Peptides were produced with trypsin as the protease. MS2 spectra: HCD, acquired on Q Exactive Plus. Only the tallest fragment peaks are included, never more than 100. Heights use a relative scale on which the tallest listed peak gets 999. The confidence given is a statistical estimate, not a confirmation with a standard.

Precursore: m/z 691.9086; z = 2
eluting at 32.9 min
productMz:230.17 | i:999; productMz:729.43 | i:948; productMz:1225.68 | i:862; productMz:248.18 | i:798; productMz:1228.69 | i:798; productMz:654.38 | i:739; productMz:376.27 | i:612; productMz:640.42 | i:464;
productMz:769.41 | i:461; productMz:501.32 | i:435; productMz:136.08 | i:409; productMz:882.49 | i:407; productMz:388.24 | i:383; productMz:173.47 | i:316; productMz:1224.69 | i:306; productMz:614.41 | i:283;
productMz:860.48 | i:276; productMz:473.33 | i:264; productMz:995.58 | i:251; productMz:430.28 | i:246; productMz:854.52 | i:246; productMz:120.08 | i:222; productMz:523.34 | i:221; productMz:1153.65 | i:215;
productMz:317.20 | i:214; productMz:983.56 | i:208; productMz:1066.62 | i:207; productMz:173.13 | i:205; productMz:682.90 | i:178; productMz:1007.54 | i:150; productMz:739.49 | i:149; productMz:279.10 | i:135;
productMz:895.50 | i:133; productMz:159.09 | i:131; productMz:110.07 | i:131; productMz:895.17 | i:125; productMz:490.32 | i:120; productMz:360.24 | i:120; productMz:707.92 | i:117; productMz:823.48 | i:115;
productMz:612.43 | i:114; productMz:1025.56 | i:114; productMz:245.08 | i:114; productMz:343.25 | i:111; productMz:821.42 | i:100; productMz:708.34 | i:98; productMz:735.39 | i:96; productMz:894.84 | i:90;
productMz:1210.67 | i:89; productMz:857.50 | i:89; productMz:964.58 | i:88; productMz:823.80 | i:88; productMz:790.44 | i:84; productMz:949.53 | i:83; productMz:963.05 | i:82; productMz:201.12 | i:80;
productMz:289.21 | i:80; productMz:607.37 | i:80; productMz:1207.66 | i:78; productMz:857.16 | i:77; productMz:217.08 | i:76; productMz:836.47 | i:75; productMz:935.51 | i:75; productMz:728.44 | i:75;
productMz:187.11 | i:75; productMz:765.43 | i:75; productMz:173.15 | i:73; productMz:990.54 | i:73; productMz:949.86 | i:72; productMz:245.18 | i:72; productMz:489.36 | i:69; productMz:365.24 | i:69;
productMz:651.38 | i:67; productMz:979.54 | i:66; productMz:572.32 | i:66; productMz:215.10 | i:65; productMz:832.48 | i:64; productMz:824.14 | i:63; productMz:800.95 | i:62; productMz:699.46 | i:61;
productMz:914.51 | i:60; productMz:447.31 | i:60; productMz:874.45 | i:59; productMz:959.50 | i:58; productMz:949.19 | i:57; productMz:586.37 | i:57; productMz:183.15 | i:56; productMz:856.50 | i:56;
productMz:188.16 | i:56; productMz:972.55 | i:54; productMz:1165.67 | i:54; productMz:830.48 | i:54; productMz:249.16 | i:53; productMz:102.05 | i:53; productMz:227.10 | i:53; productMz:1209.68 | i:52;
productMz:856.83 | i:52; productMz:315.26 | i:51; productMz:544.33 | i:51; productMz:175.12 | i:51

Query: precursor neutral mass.
Neutral mass: 1381.803 Da; formula: (m/z − 1.00728) × 2.

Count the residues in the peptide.
Its length is 8 residues.

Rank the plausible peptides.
{"[+229.1629]-SALLDMFK[+229.1629]": 0.99}

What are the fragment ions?
| m/z | ion |
|---|---|
| 376.27 | y1 |
| 523.34 | y2 |
| 654.38 | y3 |
| 769.41 | y4 |
| 882.49 | y5 |
| 995.58 | y6 |
| 1066.62 | y7 |
| 317.20 | b1 |
| 388.24 | b2 |
| 501.32 | b3 |
| 614.41 | b4 |
| 729.43 | b5 |
| 860.48 | b6 |
| 1007.54 | b7 |
| 289.21 | a1 |
| 360.24 | a2 |
| 473.33 | a3 |
| 832.48 | a6 |
| 979.54 | a7 |
| 682.90 | prec-H2O++ |
| 120.08 | imm. F |
| 230.17 | tag ion |

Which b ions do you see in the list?
b1, b2, b3, b4, b5, b6 and b7.

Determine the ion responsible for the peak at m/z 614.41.
m/z: 614.41 | Ion: b4 | Description: the first 4 residues (SALL), charge 1+